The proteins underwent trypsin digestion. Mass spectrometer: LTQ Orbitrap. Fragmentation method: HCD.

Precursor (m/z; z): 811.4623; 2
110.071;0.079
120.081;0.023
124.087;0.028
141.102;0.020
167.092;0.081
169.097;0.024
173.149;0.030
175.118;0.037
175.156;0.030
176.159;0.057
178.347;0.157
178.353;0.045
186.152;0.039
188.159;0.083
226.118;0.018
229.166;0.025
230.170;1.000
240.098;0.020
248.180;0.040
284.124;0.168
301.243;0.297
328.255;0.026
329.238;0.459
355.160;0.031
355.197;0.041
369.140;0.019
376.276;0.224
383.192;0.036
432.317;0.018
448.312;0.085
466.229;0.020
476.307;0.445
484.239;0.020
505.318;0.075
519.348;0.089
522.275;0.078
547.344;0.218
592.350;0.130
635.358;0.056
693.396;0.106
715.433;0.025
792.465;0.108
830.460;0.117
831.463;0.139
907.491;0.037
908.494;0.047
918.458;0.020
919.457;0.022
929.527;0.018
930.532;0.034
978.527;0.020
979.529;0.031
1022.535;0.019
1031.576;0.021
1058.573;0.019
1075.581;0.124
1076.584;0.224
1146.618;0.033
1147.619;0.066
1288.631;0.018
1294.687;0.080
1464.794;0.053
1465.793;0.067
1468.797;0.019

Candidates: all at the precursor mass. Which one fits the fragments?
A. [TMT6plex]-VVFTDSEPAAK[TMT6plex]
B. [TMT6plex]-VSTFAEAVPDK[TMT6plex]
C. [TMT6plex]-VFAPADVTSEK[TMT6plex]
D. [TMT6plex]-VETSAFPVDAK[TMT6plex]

Chosen: C ([TMT6plex]-VFAPADVTSEK[TMT6plex]).

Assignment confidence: 99%
Ions assigned: 376.276 [y1+] | 505.318 [y2+] | 592.350 [y3+] | 693.396 [y4+] | 792.465 [y5+] | 907.491 [y6+] | 978.527 [y7+] | 1075.581 [y8+] | 1146.618 [y9+] | 329.238 [b1+] | 476.307 [b2+] | 547.344 [b3+] | 715.433 [b5+] | 830.460 [b6+] | 929.527 [b7+] | 301.243 [a1+] | 448.312 [a2+] | 519.348 [a3+] | 141.102 [internal-AP-CO] | 169.097 [internal-AP] | 284.124 [internal-PAD] | 355.160 [internal-APAD] | 383.192 [internal-PADV] | 484.239 [internal-PADVT] | 120.081 [immonium F] | 230.170 [whole tag]